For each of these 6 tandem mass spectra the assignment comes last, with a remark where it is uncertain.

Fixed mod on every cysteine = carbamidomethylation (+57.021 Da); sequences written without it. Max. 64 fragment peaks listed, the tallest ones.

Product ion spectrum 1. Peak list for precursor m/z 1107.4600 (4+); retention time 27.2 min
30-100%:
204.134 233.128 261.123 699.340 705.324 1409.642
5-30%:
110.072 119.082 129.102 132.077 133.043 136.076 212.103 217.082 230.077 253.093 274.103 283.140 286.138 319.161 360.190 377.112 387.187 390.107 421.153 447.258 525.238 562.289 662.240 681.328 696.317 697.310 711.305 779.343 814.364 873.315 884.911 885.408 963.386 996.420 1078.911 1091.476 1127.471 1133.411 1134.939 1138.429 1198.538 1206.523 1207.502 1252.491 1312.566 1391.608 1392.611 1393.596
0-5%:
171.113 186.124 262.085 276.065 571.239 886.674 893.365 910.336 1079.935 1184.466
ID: IGDTCDNNQDIDEDGHQNN[Deamidated]LDNCPYVPNANQADHDKDGK
Match confidence: speculative, 25%
Alternative assignments: IGDTCDNNQDIDEDGHQN[Deamidated]NLDNCPYVPNANQADHDKDGK, speculative, 20%; IGDTCDNNQDIDEDGHQNNLDNCPYVPNANQADHDKDGK picked at isotope +1, speculative, 15%; IGDTCDNNQDIDEDGHQ[Deamidated]NNLDNCPYVPNANQADHDKDGK, speculative, 15%; something unlisted, speculative, 25%
Fragment annotation, taking the likeliest candidate:
mz,ion
204.134,y2
319.161,y3
447.258,y4
562.289,y5
699.340,y6
814.364,y7
885.408,y8
1198.538,y11
1312.566,y12
1409.642,y13
705.324,y13²⁺
884.911,y16²⁺
171.113,b2
286.138,b3
387.187,b4
662.240,b6
1133.411,b10
1078.911,b19²⁺
129.102,y1-H2O
186.124,y2-H2O
681.328,y6-H2O
996.420,y9-NH3
1391.608,y13-H2O
1392.611,y13-NH3
696.317,y13-H2O²⁺
873.315,b8-NH3
1184.466,b21-NH3²⁺
212.103,internal-PN
217.082,internal-DT
230.077,internal-DN
233.128,internal-PY-CO
253.093,internal-DH
261.123,internal-PY
262.085,internal-TC
274.103,internal-GDT
276.065,internal-CD
283.140,internal-PNA
360.190,internal-PYV
377.112,internal-DTC
390.107,internal-CDN
421.153,internal-CPY
525.238,internal-PNANQ
110.072,imm(H)
133.043,imm(C(cam))
136.076,imm(Y)

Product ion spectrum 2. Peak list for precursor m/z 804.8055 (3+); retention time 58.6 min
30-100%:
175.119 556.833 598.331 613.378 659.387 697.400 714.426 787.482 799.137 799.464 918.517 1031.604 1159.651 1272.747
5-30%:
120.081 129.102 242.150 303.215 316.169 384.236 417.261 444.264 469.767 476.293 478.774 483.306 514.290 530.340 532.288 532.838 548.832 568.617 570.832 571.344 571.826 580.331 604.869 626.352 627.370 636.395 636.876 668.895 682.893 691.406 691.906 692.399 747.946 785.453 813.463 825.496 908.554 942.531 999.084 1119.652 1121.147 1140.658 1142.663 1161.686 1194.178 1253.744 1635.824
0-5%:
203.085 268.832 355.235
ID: RVQVDVKMAILQIMKELNKR
Match confidence: firm, 99%
Explained intensity: 78%
Protein: Transcription intermediary factor 1-beta (TRIM28, Q13263)
Fragment annotation:
mz,ion
175.119,y1
303.215,y2
417.261,y3
530.340,y4
659.387,y5
787.482,y6
918.517,y7
1031.604,y8
1159.651,y9
580.331,y9²⁺
1272.747,y10
636.876,y10²⁺
384.236,b3
483.306,b4
598.331,b5
697.400,b6
825.496,b7
478.774,b8²⁺
514.290,b9²⁺
1140.658,b10
570.832,b10²⁺
1253.744,b11
627.370,b11²⁺
691.406,b12²⁺
747.946,b13²⁺
813.463,b14²⁺
1119.652,b19²⁺
571.826,y9-NH3²⁺
785.453,y13-H2O²⁺
120.081,b2-NH3²⁺
469.767,b8-H2O²⁺
682.893,b12-NH3²⁺
799.137,parent-NH3³⁺
203.085,internal-MA
242.150,internal-LQ
316.169,internal-MAI
355.235,internal-ILQ
444.264,internal-KMAI
799.464,parent-NH3³⁺ isotope

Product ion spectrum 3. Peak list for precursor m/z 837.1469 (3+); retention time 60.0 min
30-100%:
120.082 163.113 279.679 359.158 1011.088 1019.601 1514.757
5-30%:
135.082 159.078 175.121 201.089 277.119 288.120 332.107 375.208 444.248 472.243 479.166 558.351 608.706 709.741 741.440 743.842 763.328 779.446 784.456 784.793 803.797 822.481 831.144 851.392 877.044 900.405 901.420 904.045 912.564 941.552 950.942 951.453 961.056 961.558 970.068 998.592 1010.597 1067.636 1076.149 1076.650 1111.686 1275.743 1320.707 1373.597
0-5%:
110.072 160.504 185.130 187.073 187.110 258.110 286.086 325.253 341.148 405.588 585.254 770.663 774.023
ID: TGEAIVDAALSALRQLVKDRLGGR
Match confidence: good, 90%
Explained intensity: 42%
Protein: Protein disulfide-isomerase A6 (PDIA6, Q15084)
Fragment annotation:
mz,ion
175.121,y1
558.351,y5
279.679,y5²⁺
877.044,y16²⁺
912.564,y17²⁺
970.068,y18²⁺
1019.601,y19²⁺
1076.149,y20²⁺
159.078,b2
288.120,b3
359.158,b4
472.243,b5
784.456,y7-NH3
904.045,y17-NH3²⁺
961.056,y18-H2O²⁺
961.558,y18-NH3²⁺
1010.597,y19-H2O²⁺
1011.088,y19-NH3²⁺
1067.636,y20-NH3²⁺
341.148,b4-H2O
444.248,a5
831.144,parent-H2O³⁺
258.110,internal-GEA
1076.650,y20²⁺ isotope

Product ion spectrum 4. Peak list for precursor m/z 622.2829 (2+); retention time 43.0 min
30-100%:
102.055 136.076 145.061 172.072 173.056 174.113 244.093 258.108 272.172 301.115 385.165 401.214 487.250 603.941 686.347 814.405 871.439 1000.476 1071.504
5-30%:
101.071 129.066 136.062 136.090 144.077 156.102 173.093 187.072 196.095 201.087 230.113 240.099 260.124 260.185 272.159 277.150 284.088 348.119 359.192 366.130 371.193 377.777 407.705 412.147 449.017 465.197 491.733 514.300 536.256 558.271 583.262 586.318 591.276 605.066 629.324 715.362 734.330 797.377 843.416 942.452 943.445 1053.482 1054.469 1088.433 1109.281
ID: [Carbamyl]-EAGEQGDIEPR
Match confidence: firm, 99%
Explained intensity: 59%
Protein: Ras GTPase-activating protein-binding protein 1 (G3BP1, Q13283)
Fragment annotation:
mz,ion
272.172,y2
401.214,y3
514.300,y4
629.324,y5
686.347,y6
814.405,y7
407.705,y7²⁺
943.445,y8
1000.476,y9
1071.504,y10
536.256,y10²⁺
173.056,b1
244.093,b2
301.115,b3
797.377,y7-NH3
491.733,y9-H2O²⁺
1054.469,y10-NH3
412.147,b4-H2O
145.061,a1
129.066,internal-AG
187.072,internal-GE
230.113,internal-EQ-CO
240.099,internal-EQ-H2O
258.108,internal-EQ
101.071,imm(Q)
102.055,imm(E)

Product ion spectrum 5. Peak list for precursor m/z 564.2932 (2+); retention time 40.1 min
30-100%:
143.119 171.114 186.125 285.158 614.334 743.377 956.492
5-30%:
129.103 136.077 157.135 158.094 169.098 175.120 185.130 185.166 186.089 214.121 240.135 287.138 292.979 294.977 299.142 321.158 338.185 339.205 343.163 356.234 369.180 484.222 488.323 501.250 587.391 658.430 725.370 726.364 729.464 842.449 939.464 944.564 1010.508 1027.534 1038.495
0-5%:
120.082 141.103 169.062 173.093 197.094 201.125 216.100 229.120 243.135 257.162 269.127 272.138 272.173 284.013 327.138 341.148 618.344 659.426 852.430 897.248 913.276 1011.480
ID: VANVELYYR picked at isotope +1
Match confidence: good, 90%
Explained intensity: 71%
Protein: Clathrin heavy chain 1 (CLTC, Q00610)
Fragment annotation:
mz,ion
175.120,y1
338.185,y2
501.250,y3
614.334,y4
743.377,y5
842.449,y6
956.492,y7
1027.534,y8
171.114,b2
285.158,b3
158.094,y1-NH3
321.158,y2-NH3
484.222,y3-NH3
725.370,y5-H2O
939.464,y7-NH3
1010.508,y8-NH3
143.119,a2
257.162,a3
186.089,internal-AN
186.125,internal-NV-CO
201.125,internal-VE-CO
214.121,internal-NV
229.120,internal-VE
243.135,internal-EL
299.142,internal-YY-CO
327.138,internal-YY
343.163,internal-NVE
136.077,imm(Y)

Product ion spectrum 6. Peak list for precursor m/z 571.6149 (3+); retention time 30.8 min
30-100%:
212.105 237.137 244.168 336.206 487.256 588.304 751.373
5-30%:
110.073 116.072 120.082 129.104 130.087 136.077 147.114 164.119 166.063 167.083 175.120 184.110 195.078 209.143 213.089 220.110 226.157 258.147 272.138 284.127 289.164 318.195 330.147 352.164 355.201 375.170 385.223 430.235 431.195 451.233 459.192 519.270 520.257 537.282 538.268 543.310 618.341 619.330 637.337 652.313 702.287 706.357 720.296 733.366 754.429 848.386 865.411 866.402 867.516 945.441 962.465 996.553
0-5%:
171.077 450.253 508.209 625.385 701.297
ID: VHVN[Deamidated]SVNPNYTGGEPK
Match confidence: good, 95%
Explained intensity: 71%
Protein: Homeobox protein Hox-D4 (HOXD4, P09016)
Fragment annotation:
mz,ion
147.114,y1
244.168,y2
430.235,y4
487.256,y5
588.304,y6
865.411,y8
237.137,b2
336.206,b3
451.233,b4
538.268,b5
637.337,b6
751.373,b7
129.104,y1-H2O
130.087,y1-NH3
226.157,y2-H2O
355.201,y3-H2O
848.386,y8-NH3
318.195,b3-H2O
520.257,b5-H2O
619.330,b6-H2O
733.366,b7-H2O
945.441,b9-NH3
209.143,a2
184.110,internal-NP-CO
212.105,internal-NP
284.127,internal-GEP
352.164,internal-HVN[Deamidated]
375.170,internal-PNY
110.073,imm(H)
136.077,imm(Y)

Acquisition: The sample was prepared from Homo sapiens. Enzymatic digestion was performed using trypsin. Fragmented using HCD.